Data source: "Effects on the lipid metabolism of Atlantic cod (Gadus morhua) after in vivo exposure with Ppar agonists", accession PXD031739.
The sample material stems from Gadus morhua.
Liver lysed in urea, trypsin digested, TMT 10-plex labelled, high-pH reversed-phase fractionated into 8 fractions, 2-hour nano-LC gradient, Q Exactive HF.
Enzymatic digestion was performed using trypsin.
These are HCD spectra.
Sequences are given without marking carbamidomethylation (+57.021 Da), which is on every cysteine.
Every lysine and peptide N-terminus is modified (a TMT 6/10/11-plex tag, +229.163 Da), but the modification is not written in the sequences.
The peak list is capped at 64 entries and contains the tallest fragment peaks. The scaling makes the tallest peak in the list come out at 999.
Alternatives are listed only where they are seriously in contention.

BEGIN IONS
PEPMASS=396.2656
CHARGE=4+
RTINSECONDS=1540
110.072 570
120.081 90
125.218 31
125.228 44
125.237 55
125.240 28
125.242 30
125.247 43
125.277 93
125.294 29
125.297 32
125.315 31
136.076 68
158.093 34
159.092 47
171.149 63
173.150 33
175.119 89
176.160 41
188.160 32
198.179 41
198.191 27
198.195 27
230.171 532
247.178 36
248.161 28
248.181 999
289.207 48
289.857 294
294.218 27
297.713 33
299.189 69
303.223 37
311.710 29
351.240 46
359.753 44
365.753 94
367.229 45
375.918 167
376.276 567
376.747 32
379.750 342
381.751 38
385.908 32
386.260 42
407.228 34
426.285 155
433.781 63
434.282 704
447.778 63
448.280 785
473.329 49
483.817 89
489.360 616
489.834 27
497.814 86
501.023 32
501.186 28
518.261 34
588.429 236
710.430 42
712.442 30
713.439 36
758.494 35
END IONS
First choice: KNGHVVLK
Estimated confidence: firm, 99%
Alternatives: -
PTMs: only the fixed ones | Formula: C64[13C]12H131N16[15N]3O16 | Theoretical neutral mass: 1581.0335 Da | Matched intensity: 47% | Bonds covered: 7 of 7 | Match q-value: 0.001
Matched peaks: 110.07: imm. H, 230.17: cleaved tag, 294.22: b1²⁺, 299.19: b4³⁺, 351.24: b2²⁺, 376.28: y1, 379.75: b3²⁺, 448.28: b4²⁺, 489.36: y2, 497.81: b5²⁺, 588.43: y3, 758.49: b3